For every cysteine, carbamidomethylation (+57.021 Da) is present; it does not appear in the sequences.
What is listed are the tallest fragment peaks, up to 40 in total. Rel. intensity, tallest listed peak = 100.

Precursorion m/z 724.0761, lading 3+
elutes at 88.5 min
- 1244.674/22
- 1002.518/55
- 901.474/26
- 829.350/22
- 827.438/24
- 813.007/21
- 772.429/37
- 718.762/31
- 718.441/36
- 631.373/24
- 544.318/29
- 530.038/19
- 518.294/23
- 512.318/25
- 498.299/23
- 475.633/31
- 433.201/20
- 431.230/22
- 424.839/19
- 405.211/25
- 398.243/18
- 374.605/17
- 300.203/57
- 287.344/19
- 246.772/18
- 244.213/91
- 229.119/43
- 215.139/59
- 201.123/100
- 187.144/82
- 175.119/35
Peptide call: TILSAQTLVIQTEDLLQQR - probable
Mods: none | Precursor mass error: +2.7 ppm | Matched intensity: 32% | Bond coverage: 7 of 18 | Protein match: Uncharacterized protein (EHI_053850, C4MBD9) | Residues: 324-342 | Taxon: Entamoeba histolytica | Measured neutral mass: 2169.206 Da
Matched peaks: 175.119: y1 | 431.230: y3 | 544.318: y4 | 772.429: y6 | 901.474: y7 | 1002.518: y8 | 215.139: b2 | 187.144: a2

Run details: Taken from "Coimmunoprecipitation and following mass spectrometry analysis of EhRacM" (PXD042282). The biological material was derived from Entamoeba histolytica HM-1:IMSS. Sample details: strain: HM-1:IMSS; material: trophozoites; genotype: HA-EhRacM overexpression; treatment: DSP crosslinking; medium: BIS medium; extract: anti-HA co-immunoprecipitation eluate. Protease used: trypsin. Spectra from Orbitrap Fusion Lumos.